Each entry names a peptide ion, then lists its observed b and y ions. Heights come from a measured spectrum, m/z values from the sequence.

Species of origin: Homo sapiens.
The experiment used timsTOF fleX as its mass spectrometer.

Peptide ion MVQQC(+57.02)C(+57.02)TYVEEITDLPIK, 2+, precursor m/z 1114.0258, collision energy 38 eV
pic 357.25 / 93 "y3"
pic 470.33 / 13 "y4"
pic 647.26 / 15 "b5"
pic 686.41 / 100 "y6"
pic 799.49 / 75 "y7"
pic 908.34 / 65 "b7"
pic 1156.65 / 13 "y10"

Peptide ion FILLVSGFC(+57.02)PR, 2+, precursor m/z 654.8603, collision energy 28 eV
pic 261.16 / 86 "b2"
pic 374.24 / 96 "b3"
pic 579.27 / 31 "y4"
pic 586.40 / 79 "b5"
pic 636.29 / 74 "y5"
pic 673.43 / 46 "b6"
pic 723.32 / 63 "y6"
pic 822.39 / 100 "y7"
pic 877.52 / 53 "b8"
pic 935.48 / 63 "y8"
pic 1048.56 / 74 "y9"

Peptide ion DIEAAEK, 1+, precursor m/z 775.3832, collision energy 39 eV
pic 347.19 / 59 "y3"
pic 418.23 / 68 "y4"
pic 429.20 / 38 "b4"
pic 500.24 / 100 "b5"
pic 547.27 / 58 "y5"
pic 629.28 / 58 "b6"

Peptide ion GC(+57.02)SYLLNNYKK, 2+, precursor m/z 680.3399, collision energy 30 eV
pic 552.31 / 93 "y4"
pic 666.36 / 48 "y5"
pic 779.44 / 64 "y6"
pic 808.37 / 63 "b7"
pic 892.53 / 100 "y7"
pic 1142.62 / 26 "y9"

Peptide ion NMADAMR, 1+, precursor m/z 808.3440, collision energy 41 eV
pic 377.20 / 100 "y3"
pic 432.15 / 46 "b4"
pic 503.19 / 22 "b5"
pic 563.26 / 55 "y5"
pic 694.30 / 35 "y6"

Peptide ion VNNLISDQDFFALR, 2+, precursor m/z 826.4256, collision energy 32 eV
pic 328.16 / 80 "b3"
pic 441.25 / 22 "b4"
pic 506.31 / 100 "y4"
pic 554.33 / 84 "b5"
pic 641.36 / 41 "b6"
pic 653.38 / 22 "y5"
pic 768.40 / 88 "y6"
pic 896.46 / 55 "y7"
pic 1011.49 / 45 "y8"
pic 1098.52 / 15 "y9"
pic 1211.61 / 83 "y10"
pic 1324.69 / 31 "y11"

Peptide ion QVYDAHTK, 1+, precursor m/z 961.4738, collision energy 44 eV
pic 456.26 / 91 "y4"
pic 577.26 / 100 "b5"
pic 714.32 / 36 "b6"
pic 734.35 / 47 "y6"
pic 815.37 / 92 "b7"

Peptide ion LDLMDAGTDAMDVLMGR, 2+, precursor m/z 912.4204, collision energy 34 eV
pic 232.14 / 66 "y2"
pic 342.20 / 51 "b3"
pic 363.18 / 55 "y3"
pic 473.24 / 45 "b4"
pic 476.26 / 71 "y4"
pic 575.33 / 27 "y5"
pic 588.27 / 56 "b5"
pic 659.31 / 65 "b6"
pic 690.36 / 76 "y6"
pic 716.33 / 49 "b7"
pic 817.38 / 52 "b8"
pic 821.40 / 41 "y7"
pic 892.44 / 66 "y8"
pic 932.40 / 53 "b9"
pic 1003.44 / 49 "b10"
pic 1007.46 / 29 "y9"
pic 1108.51 / 54 "y10"
pic 1165.53 / 60 "y11"
pic 1236.57 / 100 "y12"
pic 1249.51 / 61 "b12"
pic 1348.58 / 25 "b13"
pic 1351.60 / 55 "y13"

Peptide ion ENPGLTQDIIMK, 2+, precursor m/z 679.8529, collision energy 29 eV
pic 398.17 / 63 "b4"
pic 511.25 / 72 "b5"
pic 612.30 / 65 "b6"
pic 747.41 / 46 "y6"
pic 848.45 / 100 "y7"
pic 961.54 / 42 "y8"
pic 968.47 / 40 "b9"
pic 1018.56 / 50 "y9"
pic 1081.55 / 36 "b10"
pic 1115.61 / 74 "y10"
pic 1212.59 / 37 "b11"

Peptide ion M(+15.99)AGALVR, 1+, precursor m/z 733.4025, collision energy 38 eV
pic 274.19 / 92 "y2"
pic 347.14 / 72 "b4"
pic 387.27 / 38 "y3"
pic 458.31 / 100 "y4"
pic 460.22 / 53 "b5"
pic 559.29 / 26 "b6"

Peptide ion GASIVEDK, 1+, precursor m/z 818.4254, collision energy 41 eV
pic 262.14 / 25 "y2"
pic 329.18 / 35 "b4"
pic 391.18 / 100 "y3"
pic 428.25 / 31 "b5"
pic 490.25 / 26 "y4"
pic 557.29 / 14 "b6"
pic 603.33 / 31 "y5"
pic 672.32 / 13 "b7"
pic 690.37 / 37 "y6"